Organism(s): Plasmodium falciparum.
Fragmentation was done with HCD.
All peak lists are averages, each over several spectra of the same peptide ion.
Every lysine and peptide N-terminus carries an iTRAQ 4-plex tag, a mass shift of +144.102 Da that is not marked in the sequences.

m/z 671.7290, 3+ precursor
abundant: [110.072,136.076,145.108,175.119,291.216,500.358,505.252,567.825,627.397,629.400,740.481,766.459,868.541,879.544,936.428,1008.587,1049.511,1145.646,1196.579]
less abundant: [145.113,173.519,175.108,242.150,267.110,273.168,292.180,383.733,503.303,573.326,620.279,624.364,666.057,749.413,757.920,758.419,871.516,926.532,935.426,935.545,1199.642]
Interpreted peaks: 175.119 y1; 500.358 y4; 629.400 y5; 766.459 y6; 383.733 y6(2+); 879.544 y7; 1008.587 y8; 1145.646 y9; 573.326 y9(2+); 757.920 y12(2+); 273.168 b1; 627.397 b4; 740.481 b5; 868.541 b6; 503.303 b7(2+); 567.825 b8(2+); 624.364 b9(2+); 666.057 prec-NH3(3+); 242.150 int. IQ; 267.110 int. HE; 110.072 immonium H; 145.108 intact tag; 758.419 y12(2+) M+1
Proposed sequence: QLIQLQHELHEVILR
Conf.: near certain, 99%
Formula: C88[13C]3H153N26[15N]O24
Explained intensity: 67%
Bonds covered: 11 of 14
Order not shown by the fragments: V12-L14